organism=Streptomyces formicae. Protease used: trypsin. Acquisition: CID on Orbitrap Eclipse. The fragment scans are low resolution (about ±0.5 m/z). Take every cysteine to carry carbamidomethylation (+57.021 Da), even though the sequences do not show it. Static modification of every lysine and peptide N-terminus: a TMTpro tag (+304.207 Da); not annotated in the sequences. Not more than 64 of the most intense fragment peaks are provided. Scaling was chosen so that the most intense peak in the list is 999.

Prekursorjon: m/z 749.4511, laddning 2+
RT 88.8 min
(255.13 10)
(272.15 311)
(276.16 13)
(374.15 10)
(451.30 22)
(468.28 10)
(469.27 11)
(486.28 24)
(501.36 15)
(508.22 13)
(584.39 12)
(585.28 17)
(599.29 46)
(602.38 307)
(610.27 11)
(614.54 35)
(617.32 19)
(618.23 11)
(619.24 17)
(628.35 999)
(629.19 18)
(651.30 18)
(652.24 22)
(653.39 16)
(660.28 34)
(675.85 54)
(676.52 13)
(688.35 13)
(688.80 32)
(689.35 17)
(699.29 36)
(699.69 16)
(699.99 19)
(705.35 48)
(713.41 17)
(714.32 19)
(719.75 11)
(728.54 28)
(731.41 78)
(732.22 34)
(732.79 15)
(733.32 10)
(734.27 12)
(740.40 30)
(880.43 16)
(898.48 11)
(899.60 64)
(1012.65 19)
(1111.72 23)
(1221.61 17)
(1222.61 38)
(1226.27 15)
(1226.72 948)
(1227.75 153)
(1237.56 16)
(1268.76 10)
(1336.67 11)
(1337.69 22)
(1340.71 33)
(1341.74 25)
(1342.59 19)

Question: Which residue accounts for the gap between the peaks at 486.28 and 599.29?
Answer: Measured gap 113.01 versus residue mass 113.08: a match to leucine or isoleucine (L/I).

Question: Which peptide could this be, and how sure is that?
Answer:
1. PVIGLDLVDPR (99%)

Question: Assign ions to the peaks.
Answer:
y2: 272.15
y4: 486.28
y5: 599.29
b3: 614.54
precursor-H2O++: 740.40
b6: 899.60
b8: 1111.72
b9: 1226.72
b9 isotope: 1227.75